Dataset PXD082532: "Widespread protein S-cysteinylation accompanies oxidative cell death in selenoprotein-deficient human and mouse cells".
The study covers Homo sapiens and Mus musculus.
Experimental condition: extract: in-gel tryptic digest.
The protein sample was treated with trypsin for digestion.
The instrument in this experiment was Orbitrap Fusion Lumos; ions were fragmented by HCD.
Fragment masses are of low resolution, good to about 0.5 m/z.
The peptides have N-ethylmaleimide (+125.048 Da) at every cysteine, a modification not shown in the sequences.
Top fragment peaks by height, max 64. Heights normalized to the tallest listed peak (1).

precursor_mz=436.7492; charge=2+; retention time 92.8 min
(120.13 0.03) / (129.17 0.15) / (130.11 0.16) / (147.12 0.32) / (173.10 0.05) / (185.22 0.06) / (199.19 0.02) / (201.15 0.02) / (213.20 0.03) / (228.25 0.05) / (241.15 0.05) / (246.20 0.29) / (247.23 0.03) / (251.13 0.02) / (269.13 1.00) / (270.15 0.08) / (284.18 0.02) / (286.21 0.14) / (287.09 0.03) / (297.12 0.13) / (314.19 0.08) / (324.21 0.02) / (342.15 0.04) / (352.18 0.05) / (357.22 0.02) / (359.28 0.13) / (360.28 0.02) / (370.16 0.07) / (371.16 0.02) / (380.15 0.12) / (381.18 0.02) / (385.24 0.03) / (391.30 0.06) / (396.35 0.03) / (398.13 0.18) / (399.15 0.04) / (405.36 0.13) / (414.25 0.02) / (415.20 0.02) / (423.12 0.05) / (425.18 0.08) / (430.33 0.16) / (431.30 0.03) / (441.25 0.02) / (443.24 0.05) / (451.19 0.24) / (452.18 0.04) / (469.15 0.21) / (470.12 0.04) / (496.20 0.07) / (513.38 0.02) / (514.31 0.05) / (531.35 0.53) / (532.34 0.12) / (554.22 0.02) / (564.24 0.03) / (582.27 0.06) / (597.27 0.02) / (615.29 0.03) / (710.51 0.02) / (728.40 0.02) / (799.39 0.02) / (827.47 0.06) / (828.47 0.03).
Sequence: CLTAIVK 0.98
Modifications: only the fixed ones | Explained intensity: 40% | Backbone bonds with an ion: 5 of 6 | Observed mass: 871.484 Da | Residues whose order the peaks leave open: C1-L2
Fragment assignments: 129.17 = y1-H2O, 130.11 = y1-NH3, 147.12 = y1, 228.25 = y2-H2O, 246.20 = y2, 314.19 = a2, 324.21 = b2-H2O, 342.15 = b2, 359.28 = y3, 360.28 = y3 isotope, 425.18 = b3-H2O, 430.33 = y4, 431.30 = y4 isotope, 443.24 = b3, 496.20 = b4-H2O, 513.38 = y5-H2O, 531.35 = y5, 532.34 = y5 isotope